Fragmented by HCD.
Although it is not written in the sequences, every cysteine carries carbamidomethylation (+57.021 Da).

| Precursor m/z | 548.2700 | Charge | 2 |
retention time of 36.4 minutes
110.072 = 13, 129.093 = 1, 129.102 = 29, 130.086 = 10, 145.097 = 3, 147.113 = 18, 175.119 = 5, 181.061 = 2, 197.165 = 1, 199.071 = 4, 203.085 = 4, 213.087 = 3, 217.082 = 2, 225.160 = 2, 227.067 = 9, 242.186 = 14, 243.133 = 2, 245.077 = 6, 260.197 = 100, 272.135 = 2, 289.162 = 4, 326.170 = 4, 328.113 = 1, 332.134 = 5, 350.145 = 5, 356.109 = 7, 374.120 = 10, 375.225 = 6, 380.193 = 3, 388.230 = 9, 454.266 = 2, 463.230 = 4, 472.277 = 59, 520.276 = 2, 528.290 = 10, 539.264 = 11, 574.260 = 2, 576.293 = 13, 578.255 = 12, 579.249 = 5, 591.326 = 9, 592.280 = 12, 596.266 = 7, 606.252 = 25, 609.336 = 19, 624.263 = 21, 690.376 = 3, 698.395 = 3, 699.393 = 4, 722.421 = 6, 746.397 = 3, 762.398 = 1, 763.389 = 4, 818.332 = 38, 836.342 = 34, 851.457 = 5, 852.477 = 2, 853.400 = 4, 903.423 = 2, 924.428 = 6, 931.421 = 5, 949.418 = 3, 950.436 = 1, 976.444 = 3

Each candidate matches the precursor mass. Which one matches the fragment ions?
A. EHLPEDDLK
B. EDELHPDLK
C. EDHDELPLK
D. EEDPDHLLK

Chosen: B (EDELHPDLK). Counting the matched b and y ions gives 6 for A, 12 for B, 6 for C and 6 for D.

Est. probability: 0.99
Annotation: {"260.197": "y2", "472.277": "y4", "818.332": "b7-H2O", "836.342": "b7", "129.102": "y1-H2O", "606.252": "b5-H2O", "624.263": "b5", "609.336": "y5", "147.113": "y1", "242.186": "y2-H2O", "110.072": "immonium H", "539.264": "prec-H2O++", "130.086": "y1-NH3", "374.120": "b3", "591.326": "y5-H2O", "227.067": "b2-H2O", "596.266": "a5", "356.109": "b3-H2O", "722.421": "y6", "245.077": "b2", "375.225": "y3", "851.457": "y7", "350.145": "internal HPD", "931.421": "b8-H2O", "326.170": "internal PDL", "463.230": "internal LHPD", "213.087": "internal PD", "380.193": "internal ELH", "949.418": "b8", "217.082": "a2", "454.266": "y4-H2O", "243.133": "internal EL"}